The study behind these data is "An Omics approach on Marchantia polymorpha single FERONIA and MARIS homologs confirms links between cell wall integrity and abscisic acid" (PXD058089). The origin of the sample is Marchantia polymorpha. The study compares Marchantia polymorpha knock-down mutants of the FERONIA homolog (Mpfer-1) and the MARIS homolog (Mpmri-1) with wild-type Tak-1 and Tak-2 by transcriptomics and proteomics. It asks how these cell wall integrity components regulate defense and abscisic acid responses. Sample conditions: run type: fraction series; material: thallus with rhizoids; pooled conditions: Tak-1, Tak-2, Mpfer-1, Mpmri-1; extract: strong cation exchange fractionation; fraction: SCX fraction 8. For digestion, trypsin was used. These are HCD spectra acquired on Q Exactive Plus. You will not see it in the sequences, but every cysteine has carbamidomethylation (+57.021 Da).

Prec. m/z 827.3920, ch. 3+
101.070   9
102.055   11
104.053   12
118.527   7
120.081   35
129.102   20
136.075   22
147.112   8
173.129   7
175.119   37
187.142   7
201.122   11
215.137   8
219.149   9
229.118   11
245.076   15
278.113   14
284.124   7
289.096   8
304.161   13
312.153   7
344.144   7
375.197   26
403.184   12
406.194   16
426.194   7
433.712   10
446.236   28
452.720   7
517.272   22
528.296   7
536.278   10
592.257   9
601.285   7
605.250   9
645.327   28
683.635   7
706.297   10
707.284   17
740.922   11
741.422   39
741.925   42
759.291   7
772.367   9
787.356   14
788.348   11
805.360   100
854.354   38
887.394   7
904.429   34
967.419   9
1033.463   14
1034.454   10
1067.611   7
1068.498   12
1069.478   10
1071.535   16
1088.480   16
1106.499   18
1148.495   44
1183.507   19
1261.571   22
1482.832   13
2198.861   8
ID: VFDNETVVDSLLDEVCQAAAER
How sure: firm, 99%
Modified residues: only the fixed ones
Chemical formula: C104H166N28O40S
Error: +0.2 ppm
Matched intensity: 57%
Bonds covered: 16 of 21
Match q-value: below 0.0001
Measured neutral mass: 2479.154 Da
Order not shown by the fragments: V1-E5, D9-S10
Peak annotations:
101.07  Q immonium
102.06  E immonium
120.08  F immonium
173.13  TV-CO internal
175.12  y1
201.12  TV internal
219.15  a2
229.12  LD internal
245.08  DE internal
289.10  CQ internal
304.16  y2
344.14  DEV internal
375.20  y3
403.18  y7^2
446.24  y4
452.72  y8^2
517.27  y5
605.25  b5
645.33  y6
706.30  b6
787.36  b7-H2O
788.35  b7-NH3
805.36  b7
887.39  y8-NH3
904.43  b8
1033.46  y9
1088.48  b10-H2O
1106.50  b10
1148.50  y10
1261.57  y11